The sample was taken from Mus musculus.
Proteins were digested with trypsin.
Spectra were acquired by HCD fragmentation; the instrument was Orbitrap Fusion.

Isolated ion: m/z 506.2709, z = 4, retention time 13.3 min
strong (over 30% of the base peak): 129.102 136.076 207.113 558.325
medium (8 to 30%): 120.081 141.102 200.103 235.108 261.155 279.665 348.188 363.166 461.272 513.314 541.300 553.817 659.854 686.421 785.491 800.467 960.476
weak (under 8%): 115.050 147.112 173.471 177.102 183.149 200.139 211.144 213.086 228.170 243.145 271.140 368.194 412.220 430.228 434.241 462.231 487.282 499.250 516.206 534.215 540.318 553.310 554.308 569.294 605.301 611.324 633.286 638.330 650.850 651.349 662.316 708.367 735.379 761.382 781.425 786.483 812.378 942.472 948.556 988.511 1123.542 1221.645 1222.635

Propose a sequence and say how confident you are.
- YAQVK(+114.04)PDGTYVKPLSNK | 0.99

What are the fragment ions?
129.102 [y1-H2O]; 136.076 [imm(Y)]; 147.112 [y1]; 183.149 [PL-CO internal]; 200.103 [AQ internal]; 207.113 [a2]; 211.144 [PL internal]; 213.086 [PD internal]; 228.170 [VK internal]; 235.108 [b2]; 243.145 [y2-H2O]; 261.155 [y2]; 279.665 [y5^2]; 348.188 [y3]; 363.166 [b3]; 412.220 [PLSN internal]; 434.241 [a4]; 461.272 [y4]; 462.231 [b4]; 534.215 [PDGTY internal]; 540.318 [y5-H2O]; 541.300 [y5-NH3]; 553.817 [y10^2]; 558.325 [y5]; 611.324 [y11^2]; 633.286 [PDGTYV internal]; 650.850 [y12-H2O^2]; 651.349 [y12-H2O^2 iso1]; 659.854 [y12^2]; 686.421 [y6]; 785.491 [y7]; 948.556 [y8]; 1221.645 [y11]